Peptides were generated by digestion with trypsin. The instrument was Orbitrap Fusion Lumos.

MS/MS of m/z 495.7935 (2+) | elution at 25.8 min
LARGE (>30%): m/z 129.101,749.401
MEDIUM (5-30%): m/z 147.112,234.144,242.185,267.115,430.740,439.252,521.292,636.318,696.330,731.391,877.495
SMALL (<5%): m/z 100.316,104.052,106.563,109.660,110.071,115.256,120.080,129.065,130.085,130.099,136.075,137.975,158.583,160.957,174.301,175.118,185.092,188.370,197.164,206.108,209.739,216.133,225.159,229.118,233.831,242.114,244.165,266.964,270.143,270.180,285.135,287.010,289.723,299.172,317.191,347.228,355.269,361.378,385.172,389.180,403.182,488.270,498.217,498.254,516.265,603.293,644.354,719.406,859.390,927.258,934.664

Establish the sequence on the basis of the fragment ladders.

Charge 2+ and m/z 495.7935 put the neutral mass of the precursor at 989.572 Da.

y series (read from the C-terminus; start 19.018, water plus a proton):
y1 147.112: +128.094 = K
y2 234.144: +87.032 = S
y3 347.228: +113.084 = L/I
y5 521.292: +174.064 = maybe S + S
y6 636.318: +115.026 = D
y7 749.401: +113.083 = L/I
y8 877.495: +128.094 = K
Last y -> MH+ (whole peptide): 113.08 = L/I

Start at 1.007 (a proton) and follow the b series from the N-terminus:
b2 242.185: +241.178 = a gap that could be K + L/I
b3 355.269: +113.084 = L/I
b(n) 644.354: +289.085 = a gap that could be C(+57.02) + E
The whole peptide (MH+ - H2O) lies 328.22 above the last b ion, matching an unassigned stretch

So far the sequence reads LKLD(174.064 Da)LSK, with masses in place of the unread parts. I and L are not distinguished.

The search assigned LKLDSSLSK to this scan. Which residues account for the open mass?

SS accounts for the 174.064 gap (calc. 174.064).
The peptide's calculated mass is 989.576 Da.

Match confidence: 99%
Assigned peaks:
- 129.101: y1-H2O
- 749.401: y7
- 636.318: y6
- 439.252: y8^2+
- 521.292: y5
- 242.185: b2
- 234.144: y2
- 147.112: y1
- 877.495: y8
- 430.740: y8-NH3^2+
- 731.391: y7-H2O
- 355.269: b3
- 130.085: y1-NH3
- 403.182: internal LDSS
- 347.228: y3
- 216.133: y2-H2O
- 644.354: b6
- 225.159: b2-NH3
- 229.118: internal LD